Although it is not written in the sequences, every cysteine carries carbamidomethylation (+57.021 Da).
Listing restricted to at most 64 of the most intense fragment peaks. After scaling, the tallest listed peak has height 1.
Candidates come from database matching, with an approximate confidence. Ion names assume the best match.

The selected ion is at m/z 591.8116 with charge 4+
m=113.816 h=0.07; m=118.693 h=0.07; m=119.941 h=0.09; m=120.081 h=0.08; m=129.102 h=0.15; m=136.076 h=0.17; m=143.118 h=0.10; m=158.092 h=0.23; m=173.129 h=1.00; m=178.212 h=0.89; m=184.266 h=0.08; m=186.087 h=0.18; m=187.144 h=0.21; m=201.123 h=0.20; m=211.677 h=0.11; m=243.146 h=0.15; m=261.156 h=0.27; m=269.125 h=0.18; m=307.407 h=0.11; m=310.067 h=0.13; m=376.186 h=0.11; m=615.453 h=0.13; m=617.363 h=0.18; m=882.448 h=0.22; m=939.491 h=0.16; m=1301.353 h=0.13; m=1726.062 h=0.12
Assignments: none made
Putative IDs: unknown

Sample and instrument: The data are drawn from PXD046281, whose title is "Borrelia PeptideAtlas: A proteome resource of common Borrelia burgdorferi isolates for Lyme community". The sample originates from Borreliella burgdorferi. Sample conditions: run type: fraction series; strain: B31-5A4; extract: total proteome, high pH reversed-phase fractionation; fraction: fraction 4.